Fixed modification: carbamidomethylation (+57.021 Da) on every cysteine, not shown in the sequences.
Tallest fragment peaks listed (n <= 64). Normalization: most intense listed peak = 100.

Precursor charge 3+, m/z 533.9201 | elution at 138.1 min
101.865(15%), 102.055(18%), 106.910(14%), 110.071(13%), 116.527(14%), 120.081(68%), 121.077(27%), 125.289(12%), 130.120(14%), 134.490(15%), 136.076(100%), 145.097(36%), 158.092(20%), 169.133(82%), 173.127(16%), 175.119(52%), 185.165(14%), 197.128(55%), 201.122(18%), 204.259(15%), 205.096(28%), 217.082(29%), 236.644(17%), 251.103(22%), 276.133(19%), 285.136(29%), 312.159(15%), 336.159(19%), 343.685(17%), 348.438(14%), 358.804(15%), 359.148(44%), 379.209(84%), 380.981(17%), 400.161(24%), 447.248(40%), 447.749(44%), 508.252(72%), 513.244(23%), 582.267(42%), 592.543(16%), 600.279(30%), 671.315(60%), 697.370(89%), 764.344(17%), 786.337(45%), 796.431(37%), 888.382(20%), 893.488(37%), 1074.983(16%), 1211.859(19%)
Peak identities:
E immonium 102.055
H immonium 110.071
F immonium 120.081
Y immonium 136.076
y1-NH3 158.092
LS-CO internal 173.127
y1 175.119
LS internal 201.122
GF internal 205.096
TD internal 217.082
b2 285.136
y5²⁺ 336.159
y3 379.209
b3 400.161
y4 508.252
b4 513.244
b5-H2O 582.267
b5 600.279
y5 671.315
y6 786.337
Peptide: FHDLSLTDYEGFR (near certain)
Mods: none
Molecular formula: C73H102N18O23
Error: +1.2 ppm
Share of listed intensity explained: 49%
Bond coverage: 9 of 12
From protein: Aminotransferase class I/classII large domain-containing protein (LOC112275594, A0A2K1L488)
Residues: 71-83
Order not fixed by the main ion series: F1-H2, L6-T7, G11-F12

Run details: This sample is of Physcomitrium patens origin. Conditions of this sample: material: protonema; treatment: high light; time: 1 h; mixed genotypes: wild type background (plastid roGFP2 sensor line) and gr1 knockout. For digestion, trypsin was used. Note that the data were acquired on Q Exactive with HCD fragmentation.